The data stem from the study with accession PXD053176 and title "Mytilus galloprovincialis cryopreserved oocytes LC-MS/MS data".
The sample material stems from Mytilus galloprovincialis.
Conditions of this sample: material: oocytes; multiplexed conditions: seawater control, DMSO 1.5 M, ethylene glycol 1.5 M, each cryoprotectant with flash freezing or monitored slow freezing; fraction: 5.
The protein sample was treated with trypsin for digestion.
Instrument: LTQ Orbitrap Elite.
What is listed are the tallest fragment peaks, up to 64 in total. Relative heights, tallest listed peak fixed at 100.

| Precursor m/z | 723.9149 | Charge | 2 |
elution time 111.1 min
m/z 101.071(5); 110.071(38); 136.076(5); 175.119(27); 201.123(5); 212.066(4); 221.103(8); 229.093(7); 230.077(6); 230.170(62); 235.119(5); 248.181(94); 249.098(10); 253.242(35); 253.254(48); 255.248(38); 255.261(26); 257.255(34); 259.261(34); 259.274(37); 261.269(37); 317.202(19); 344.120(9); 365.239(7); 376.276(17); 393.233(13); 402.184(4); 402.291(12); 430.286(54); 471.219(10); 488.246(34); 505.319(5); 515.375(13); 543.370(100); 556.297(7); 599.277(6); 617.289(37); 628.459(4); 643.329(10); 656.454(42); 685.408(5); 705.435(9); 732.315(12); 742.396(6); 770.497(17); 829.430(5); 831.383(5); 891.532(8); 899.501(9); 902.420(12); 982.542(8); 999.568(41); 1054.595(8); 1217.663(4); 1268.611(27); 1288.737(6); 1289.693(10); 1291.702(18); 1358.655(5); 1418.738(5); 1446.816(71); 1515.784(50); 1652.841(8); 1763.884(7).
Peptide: (+229.16)-YYSVSLEK(+229.16) 90%
Modified residues: a TMT 6/10/11-plex tag on the N-terminus and a TMT 6/10/11-plex tag on K8
Precursor error: -1.3 ppm
Bond coverage: 7 of 7
Precursor neutral mass: 1445.815 Da
Fragment ions: imm. Y 136.076; intact tag 230.170; a1 365.239; y1 376.276; b1 393.233; y2 505.319; b2 556.297; b3 643.329; y4 705.435; b4 742.396; b5 829.430; y6 891.532; y7 1054.595; precursor 1446.816